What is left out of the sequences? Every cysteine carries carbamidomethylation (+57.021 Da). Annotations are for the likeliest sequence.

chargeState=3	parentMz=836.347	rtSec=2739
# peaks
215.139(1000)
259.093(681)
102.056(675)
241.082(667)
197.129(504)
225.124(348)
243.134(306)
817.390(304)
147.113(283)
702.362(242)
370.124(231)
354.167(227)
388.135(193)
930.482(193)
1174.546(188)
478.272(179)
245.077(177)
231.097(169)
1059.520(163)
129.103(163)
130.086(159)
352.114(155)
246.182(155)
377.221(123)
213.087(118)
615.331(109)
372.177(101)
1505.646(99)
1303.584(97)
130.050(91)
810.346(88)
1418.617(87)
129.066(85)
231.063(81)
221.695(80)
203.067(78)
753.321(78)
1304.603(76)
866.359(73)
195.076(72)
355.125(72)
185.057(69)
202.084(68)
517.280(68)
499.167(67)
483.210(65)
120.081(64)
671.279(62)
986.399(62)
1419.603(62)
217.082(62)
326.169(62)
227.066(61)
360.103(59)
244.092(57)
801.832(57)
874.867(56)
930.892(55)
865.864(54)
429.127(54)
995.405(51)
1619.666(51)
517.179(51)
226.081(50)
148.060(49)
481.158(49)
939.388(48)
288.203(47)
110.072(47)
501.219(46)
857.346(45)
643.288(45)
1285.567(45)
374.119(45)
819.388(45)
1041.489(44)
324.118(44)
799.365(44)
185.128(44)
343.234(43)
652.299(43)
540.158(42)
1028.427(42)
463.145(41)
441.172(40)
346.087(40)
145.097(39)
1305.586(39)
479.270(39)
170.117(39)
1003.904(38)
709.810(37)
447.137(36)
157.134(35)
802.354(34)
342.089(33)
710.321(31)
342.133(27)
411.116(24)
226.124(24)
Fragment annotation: 147.113 (y1) | 246.182 (y2) | 377.221 (y3) | 478.272 (y4) | 615.331 (y5) | 702.362 (y6) | 817.390 (y7) | 930.482 (y8) | 1059.520 (y9) | 1174.546 (y10) | 1303.584 (y11) | 652.299 (y11++) | 1418.617 (y12) | 709.810 (y12++) | 1505.646 (y13) | 753.321 (y13++) | 1619.666 (y14) | 810.346 (y14++) | 874.867 (y15++) | 939.388 (y16++) | 1003.904 (y17++) | 243.134 (b2) | 372.177 (b3) | 501.219 (b4) | 129.103 (y1-H2O) | 130.086 (y1-NH3) | 799.365 (y7-H2O) | 1041.489 (y9-H2O) | 1285.567 (y11-H2O) | 643.288 (y11-H2O++) | 801.832 (y14-NH3++) | 865.864 (y15-H2O++) | 866.359 (y15-NH3++) | 930.892 (y16-NH3++) | 995.405 (y17-NH3++) | 225.124 (b2-H2O) | 354.167 (b3-H2O) | 483.210 (b4-H2O) | 102.056 (a1) | 215.139 (a2) | 185.057 (SD-H2O internal) | 202.084 (NS internal) | 203.067 (SD internal) | 217.082 (DE-CO internal) | 226.081 (EN-H2O internal) | 227.066 (DE-H2O internal) | 231.097 (EE-CO internal) | 241.082 (EE-H2O internal) | 244.092 (EN internal) | 245.077 (DE internal) | 259.093 (EE internal) | 360.103 (DED internal) | 370.124 (EEE-H2O internal) | 374.119 (EDE internal) | 388.135 (EEE internal) | 441.172 (DSHT internal) | 447.137 (SDED internal) | 517.179 (EEEE internal) | 110.072 (immonium H)
Candidate sequences: {"ELEEEEENSDEDELDSHTMVK": 0.99}
Modified residues: none
Formula: C100H155N25O48S
Share of listed intensity explained: 77%
Backbone bonds with an ion: 19 of 20
Neutral mass: 2506.019 Da
Order taken from the database: E1-L2

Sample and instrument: Material from Homo sapiens was analysed. Sample conditions: material: kidney tissue; method: LC-MS/MS, Q Exactive HF. Proteins were proteolysed with trypsin. Which fragmentation method? HCD.